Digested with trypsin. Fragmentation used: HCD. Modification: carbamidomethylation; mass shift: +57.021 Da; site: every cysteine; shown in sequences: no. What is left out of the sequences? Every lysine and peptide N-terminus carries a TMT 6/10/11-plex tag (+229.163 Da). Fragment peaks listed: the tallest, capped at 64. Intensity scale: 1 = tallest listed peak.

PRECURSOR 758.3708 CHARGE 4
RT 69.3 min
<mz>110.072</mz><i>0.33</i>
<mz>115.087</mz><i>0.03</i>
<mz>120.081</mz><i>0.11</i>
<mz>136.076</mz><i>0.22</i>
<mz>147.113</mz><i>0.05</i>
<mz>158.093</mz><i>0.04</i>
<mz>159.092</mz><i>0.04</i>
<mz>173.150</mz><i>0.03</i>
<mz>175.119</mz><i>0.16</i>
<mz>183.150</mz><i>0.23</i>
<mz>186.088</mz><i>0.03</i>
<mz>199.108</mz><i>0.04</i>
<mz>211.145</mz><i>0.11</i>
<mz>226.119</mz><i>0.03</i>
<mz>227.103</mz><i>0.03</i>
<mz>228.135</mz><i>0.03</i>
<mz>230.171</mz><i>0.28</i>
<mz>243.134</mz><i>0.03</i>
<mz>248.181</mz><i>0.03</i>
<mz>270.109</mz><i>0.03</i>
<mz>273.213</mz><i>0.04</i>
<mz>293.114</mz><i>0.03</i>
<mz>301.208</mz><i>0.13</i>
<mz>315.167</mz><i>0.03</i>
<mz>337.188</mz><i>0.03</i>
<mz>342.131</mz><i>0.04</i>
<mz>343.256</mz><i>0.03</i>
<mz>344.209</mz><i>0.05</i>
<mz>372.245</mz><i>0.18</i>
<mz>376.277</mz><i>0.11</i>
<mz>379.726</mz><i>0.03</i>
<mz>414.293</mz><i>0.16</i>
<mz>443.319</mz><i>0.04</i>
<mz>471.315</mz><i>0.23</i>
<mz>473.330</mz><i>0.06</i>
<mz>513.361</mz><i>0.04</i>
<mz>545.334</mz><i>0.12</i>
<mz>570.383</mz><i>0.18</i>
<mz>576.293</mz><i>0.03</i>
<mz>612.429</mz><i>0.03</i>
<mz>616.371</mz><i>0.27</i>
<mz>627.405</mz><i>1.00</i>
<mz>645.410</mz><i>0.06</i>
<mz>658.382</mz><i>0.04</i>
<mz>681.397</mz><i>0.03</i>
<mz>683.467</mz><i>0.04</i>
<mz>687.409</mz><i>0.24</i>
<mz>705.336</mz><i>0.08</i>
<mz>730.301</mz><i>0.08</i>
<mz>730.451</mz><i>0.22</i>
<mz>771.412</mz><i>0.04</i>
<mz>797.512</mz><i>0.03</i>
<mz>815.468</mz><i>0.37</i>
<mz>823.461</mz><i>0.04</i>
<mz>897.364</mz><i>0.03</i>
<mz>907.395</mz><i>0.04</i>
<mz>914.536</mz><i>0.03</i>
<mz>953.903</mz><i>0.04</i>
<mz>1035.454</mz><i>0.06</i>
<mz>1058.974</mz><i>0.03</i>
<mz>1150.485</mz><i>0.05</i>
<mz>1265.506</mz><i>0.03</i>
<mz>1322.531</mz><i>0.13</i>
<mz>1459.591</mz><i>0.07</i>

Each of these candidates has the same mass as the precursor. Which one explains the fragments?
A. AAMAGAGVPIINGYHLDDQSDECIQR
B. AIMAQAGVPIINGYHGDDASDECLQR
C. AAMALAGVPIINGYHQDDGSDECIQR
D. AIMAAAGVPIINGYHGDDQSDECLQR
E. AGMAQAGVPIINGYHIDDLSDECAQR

D, which is AIMAAAGVPIINGYHGDDQSDECLQR. b and y ions matched in the spectrum: 9 for A, 10 for B, 15 for C, 20 for D and 2 for E.

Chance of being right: 99%
Peak annotations: 110.072 -> H immonium; 136.076 -> Y immonium; 158.093 -> y1-NH3; 175.119 -> y1; 183.150 -> internal-PI-CO; 211.145 -> internal-PI; 228.135 -> internal-IN; 230.171 -> whole tag; 273.213 -> a1; 301.208 -> b1; 414.293 -> b2; 545.334 -> b3; 576.293 -> y4; 616.371 -> b4; 687.409 -> b5; 705.336 -> y5; 730.301 -> y12++; 815.468 -> b7; 897.364 -> y15++; 907.395 -> y7; 914.536 -> b8; 953.903 -> y16++; 1035.454 -> y8; 1058.974 -> y18++; 1150.485 -> y9; 1265.506 -> y10; 1322.531 -> y11; 1459.591 -> y12